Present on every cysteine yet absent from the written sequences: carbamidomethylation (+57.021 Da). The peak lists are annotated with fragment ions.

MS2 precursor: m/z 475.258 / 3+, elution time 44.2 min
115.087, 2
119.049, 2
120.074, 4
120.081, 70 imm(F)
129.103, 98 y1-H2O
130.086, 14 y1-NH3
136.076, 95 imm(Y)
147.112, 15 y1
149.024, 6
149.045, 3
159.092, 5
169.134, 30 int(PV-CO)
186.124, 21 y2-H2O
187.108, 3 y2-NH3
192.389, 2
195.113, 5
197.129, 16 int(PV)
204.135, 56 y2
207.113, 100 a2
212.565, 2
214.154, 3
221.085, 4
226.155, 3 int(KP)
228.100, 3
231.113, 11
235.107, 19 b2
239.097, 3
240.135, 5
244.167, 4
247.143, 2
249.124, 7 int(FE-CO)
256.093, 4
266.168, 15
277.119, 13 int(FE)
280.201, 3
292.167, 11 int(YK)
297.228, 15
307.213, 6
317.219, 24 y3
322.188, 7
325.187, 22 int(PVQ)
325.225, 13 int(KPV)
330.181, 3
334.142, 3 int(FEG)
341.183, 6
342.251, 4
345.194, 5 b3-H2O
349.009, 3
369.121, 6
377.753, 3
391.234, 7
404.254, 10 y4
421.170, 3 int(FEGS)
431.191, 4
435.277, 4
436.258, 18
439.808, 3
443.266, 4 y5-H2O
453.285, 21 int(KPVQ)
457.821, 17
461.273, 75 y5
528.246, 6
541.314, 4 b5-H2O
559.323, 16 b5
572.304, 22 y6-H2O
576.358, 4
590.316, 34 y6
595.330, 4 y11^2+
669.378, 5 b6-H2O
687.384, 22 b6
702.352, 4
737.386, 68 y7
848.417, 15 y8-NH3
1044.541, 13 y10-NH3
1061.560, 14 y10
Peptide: AYKPVQFEGSLGK
Confidence in the match: high, 99%
Alternatives: none found
Modified residues: none
Chemical formula: C66H102N16O19
Monoisotopic mass: 1422.7507 Da
Protein match: Protein PAT1 homolog 1 (PATL1, Q86TB9)
Residues: 472-484
Observed mass: 1422.752 Da
Order taken from the database: A1-Y2, P4-V5

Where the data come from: The origin of the sample is Homo sapiens. Precursor fragmentation: HCD.